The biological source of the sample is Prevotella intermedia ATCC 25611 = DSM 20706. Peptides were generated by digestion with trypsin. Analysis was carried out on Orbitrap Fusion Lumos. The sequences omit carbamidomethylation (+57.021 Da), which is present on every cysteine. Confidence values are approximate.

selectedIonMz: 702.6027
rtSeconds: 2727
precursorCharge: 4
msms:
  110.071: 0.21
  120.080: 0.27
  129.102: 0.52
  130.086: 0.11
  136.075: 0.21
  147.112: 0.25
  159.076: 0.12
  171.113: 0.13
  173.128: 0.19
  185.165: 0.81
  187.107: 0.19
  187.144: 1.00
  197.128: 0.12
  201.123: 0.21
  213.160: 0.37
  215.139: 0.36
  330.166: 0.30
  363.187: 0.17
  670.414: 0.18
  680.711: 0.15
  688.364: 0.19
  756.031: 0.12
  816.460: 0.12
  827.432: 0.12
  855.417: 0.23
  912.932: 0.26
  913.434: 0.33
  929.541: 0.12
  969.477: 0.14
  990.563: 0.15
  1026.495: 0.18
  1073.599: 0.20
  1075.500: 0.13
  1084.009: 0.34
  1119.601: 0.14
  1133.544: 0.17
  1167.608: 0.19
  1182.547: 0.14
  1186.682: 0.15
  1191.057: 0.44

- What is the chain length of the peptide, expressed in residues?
  It has 24 residues.

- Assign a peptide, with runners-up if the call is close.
  VLTIDVDNLDYQHNPKDFGFITDK
Estimated confidence: firm, 99%
Close rivals: -

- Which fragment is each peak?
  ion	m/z
imm(H)	110.071
imm(F)	120.080
y1-H2O	129.102
y1-NH3	130.086
imm(Y)	136.075
y1	147.112
a2	185.165
int(LT-CO)	187.144
int(LT-H2O)	197.128
b2	213.160
int(LT)	215.139
int(TID)	330.166
y3	363.187
y19+++	756.031
y7	827.432
y14++	855.417
y15++	912.932
y15++ isotope	913.434
y16++	969.477
y17++	1026.495
y18-NH3++	1075.500
y18++	1084.009
y19++	1133.544
y10	1167.608
y20-NH3++	1182.547
y20++	1191.057

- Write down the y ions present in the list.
  y1, y3, y7, y10, y14, y15, y16, y17, y18, y19 and y20.

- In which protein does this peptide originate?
  Deoxynucleoside kinase (CTM46_10865, A0A2D3LNC2), residues 172 to 195 (shared; other genes: 2).